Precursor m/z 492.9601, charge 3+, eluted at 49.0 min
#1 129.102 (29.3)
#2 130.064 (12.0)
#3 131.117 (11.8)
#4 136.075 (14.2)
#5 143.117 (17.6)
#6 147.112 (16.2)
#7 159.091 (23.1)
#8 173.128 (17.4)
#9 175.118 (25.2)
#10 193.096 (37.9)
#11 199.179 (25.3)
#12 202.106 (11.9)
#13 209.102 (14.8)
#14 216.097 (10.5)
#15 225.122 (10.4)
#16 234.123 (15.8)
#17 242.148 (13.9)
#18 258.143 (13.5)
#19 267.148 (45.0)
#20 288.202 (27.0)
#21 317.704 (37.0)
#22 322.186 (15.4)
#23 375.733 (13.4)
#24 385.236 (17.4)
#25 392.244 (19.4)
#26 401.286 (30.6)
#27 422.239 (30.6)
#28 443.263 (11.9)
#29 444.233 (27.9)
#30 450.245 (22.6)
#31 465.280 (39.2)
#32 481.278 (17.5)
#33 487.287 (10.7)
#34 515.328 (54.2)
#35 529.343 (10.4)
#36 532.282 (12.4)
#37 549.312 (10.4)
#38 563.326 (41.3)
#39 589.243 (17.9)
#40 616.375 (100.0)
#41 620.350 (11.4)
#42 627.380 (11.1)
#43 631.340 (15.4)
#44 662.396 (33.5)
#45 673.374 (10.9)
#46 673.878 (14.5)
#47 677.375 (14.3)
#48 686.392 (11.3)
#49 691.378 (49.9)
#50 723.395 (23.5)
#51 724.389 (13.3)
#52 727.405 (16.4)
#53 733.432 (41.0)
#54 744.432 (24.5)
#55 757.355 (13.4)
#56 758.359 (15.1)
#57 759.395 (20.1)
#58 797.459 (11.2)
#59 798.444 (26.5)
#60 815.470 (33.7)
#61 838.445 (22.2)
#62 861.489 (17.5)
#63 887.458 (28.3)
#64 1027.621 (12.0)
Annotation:
ion	m/z
y5	616.375
y4	515.328
b5	563.326
b7	733.432
y7	815.470
b6	662.396
y3	401.286
b8-H2O^2+	422.239
y2	288.202
y7-NH3	798.444
y1	175.118
y6	744.432
b4	450.245
b8	861.489
y6-NH3	727.405
AHL internal	322.186
AH internal	209.102
y12-NH3^2+	673.878
b2	242.148
y9	1027.621
y7-H2O	797.459
p-NH3^3+	487.287
TN internal	216.097
b2-NH3	225.122
Peptide candidates:
1. LQAHLVAQTNLLR	0.99
Chemical formula: C65H113N21O18
Precursor mass error: +0.8 ppm
Backbone bonds with an ion: 10 of 12
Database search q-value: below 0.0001
From protein: Myc box-dependent-interacting protein 1 (BIN1, O00499)
Protein positions: 190-202
Precursor neutral mass: 1475.858 Da
Residues the ladder does not order: L1-Q2, A3-H4

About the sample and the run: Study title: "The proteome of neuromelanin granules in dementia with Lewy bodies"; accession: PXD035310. organism=Homo sapiens. Enzyme: trypsin. For these measurements the instrument was Orbitrap Fusion Lumos and fragmentation was done by HCD.